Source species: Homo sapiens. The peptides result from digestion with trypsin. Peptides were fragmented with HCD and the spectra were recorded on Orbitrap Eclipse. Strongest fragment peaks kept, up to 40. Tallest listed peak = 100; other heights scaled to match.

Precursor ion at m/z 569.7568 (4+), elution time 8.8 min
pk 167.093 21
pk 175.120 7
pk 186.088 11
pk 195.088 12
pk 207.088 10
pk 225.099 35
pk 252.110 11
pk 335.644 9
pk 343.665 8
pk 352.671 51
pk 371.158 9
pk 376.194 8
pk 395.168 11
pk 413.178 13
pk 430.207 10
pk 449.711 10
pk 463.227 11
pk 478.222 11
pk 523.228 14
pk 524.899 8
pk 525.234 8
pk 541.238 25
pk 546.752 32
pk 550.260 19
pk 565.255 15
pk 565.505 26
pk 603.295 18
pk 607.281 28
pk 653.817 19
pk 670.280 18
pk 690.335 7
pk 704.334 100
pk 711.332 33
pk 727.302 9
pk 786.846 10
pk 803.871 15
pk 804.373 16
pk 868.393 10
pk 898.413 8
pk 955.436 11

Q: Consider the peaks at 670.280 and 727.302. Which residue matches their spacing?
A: They sit 57.022 apart, and that matches glycine (G) (residue mass 57.021).

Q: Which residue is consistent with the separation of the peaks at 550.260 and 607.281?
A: The spacing comes out at 57.021. That corresponds to glycine (G), residue mass 57.021.

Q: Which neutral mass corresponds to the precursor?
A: A neutral mass of 2274.998 Da follows from (m/z − 1.00728) × 4.

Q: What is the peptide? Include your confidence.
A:
  HSTSQEGQDTIHGH[Carbamidomethyl]PGSSSGGR | 0.90

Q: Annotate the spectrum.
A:
- y1 +R, 175.12
- y4 +SGG, 376.19
- y5 +S, 463.23
- y6 +S, 550.26
- y7 +G, 607.28
- y8 +P, 704.33
- y8^2+, 352.67
- y9 +H[Carbamidomethyl], 898.41
- y9^2+, 449.71
- y10 +G, 955.44
- y10^2+, 478.22
- y11^2+ +H, 546.75
- y12^2+ +I, 603.30
- y13^2+ +T, 653.82
- y14^2+ +D, 711.33
- y16^2+ +GQ, 803.87
- y17^2+ +E, 868.39
- b2 +HS, 225.10
- b4 +TS, 413.18
- b5 +Q, 541.24
- b6 +E, 670.28
- b6^2+, 335.64
- b7 +G, 727.30
- b14^2+, 786.85
- b14^3+, 524.90
- y8-18^2+, 343.67
- b2-18, 207.09
- b4-18, 395.17
- b5-18, 523.23
- p-18^4+, 565.26
- p-17^4+, 565.51
- int. HG-28, 167.09
- int. GQ, 186.09
- int. HG, 195.09
- int. GH[Carbamidomethyl], 252.11
- b14^3+ 13C, 525.23
- y16^2+ 13C, 804.37

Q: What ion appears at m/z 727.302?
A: Ion b7 is the peak at m/z 727.302: the first 7 residues (HSTSQEG), charge 1+.

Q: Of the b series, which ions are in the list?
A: b2, b4, b5, b6, b7 and b14.

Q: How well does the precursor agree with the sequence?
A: The calculated m/z equals 569.7563; accordingly, the error equals +0.8 ppm.

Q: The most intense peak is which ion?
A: m/z 704.334 is labelled y8, which refers to the last 8 residues (PGSSSGGR), charge 1+.